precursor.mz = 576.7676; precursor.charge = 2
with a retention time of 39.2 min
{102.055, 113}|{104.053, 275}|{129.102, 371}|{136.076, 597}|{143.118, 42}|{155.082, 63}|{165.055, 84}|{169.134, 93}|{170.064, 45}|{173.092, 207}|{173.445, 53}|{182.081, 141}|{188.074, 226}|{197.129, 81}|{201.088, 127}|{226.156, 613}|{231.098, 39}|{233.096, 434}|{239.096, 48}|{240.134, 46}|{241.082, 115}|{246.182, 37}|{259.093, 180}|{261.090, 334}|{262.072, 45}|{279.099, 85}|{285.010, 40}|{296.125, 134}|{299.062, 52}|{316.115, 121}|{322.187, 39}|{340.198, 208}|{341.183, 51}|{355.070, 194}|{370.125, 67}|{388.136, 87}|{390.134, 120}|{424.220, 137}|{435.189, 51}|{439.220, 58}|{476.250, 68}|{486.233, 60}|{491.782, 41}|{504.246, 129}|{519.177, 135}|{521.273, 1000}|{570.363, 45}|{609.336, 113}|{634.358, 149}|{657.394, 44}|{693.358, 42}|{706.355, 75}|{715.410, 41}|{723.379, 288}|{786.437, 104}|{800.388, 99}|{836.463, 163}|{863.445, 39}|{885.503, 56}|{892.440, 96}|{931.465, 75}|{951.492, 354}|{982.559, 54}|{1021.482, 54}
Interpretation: MEEEIPKNY (very strong, 99%)
Modifications: none
Explained intensity: 58%
Bonds covered: 8 of 8
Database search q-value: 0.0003
Source protein: Transformation/transcription domain-associated protein (TRRAP, Q9Y4A5)
Location: 1736-1744
Organism: Homo sapiens
Interpreted peaks: immonium E at 102.055; immonium M at 104.053; immonium Y at 136.076; y1+ at 182.081; int PK at 226.156; int EE-CO at 231.098; a2+ at 233.096; int EE-H2O at 241.082; int EE at 259.093; b2+ at 261.090; y2-NH3+ at 279.099; y2+ at 296.125; int PKN at 340.198; int EEE-H2O at 370.125; int EEE at 388.136; b3+ at 390.134; y3+ at 424.220; b8++ at 486.233; y4-NH3+ at 504.246; b4+ at 519.177; y4+ at 521.273; y5+ at 634.358; y7+ at 892.440; y8+ at 1021.482
Apparently also in the isolation window: AEDLNTRVAY [z=2] - b2+ at 201.088; b3+ at 316.115; y5+ at 609.336; y6+ at 723.379; b7+ at 800.388; y7+ at 836.463; y8+ at 951.492

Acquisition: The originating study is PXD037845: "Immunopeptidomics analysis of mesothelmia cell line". This sample is of Homo sapiens origin. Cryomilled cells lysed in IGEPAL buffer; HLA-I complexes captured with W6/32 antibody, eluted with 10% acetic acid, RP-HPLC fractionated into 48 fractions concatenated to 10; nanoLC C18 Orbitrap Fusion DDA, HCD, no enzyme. Protease: none. Spectrometer: Orbitrap Fusion.